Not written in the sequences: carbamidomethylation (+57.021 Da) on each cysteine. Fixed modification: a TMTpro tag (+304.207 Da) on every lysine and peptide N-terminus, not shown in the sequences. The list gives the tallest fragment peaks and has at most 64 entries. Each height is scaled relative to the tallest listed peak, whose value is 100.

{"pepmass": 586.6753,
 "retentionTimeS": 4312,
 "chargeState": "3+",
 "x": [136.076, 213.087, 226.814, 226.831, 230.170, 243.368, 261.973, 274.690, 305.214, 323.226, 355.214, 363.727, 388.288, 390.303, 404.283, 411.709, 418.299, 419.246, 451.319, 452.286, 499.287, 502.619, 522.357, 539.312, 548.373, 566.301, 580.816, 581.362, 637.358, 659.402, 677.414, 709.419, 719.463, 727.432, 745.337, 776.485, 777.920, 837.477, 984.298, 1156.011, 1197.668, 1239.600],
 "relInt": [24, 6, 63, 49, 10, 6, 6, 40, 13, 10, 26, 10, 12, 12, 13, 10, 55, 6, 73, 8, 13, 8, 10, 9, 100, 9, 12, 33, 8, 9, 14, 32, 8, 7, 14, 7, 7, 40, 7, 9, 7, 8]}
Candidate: IYQQMLEPK, secure, 99%
Formula: C68[13C]14H134N14[15N]4O21S
Error: -0.1 ppm
Matched intensity: 56%
Backbone bonds with an ion: 7 of 8
Organism: Bdellovibrio bacteriovorus
Order not fixed by the main ion series: M5-L6
Interpreted peaks: y2 = 548.373; y1 = 451.319; b1 = 418.299; b4 = 837.477; y2++ = 274.690; b2 = 581.362; b3 = 709.419; Imm-Y = 136.076; y3 = 677.414; whole tag = 305.214; y7-NH3++ = 580.816; a1 = 390.303; y3-H2O = 659.402

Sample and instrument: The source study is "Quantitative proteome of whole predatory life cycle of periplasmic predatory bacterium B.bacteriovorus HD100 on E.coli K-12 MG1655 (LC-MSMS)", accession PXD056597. The sample under study is from Bdellovibrio bacteriovorus HD100. The sample was digested using trypsin. Instrument used: Orbitrap Fusion Lumos.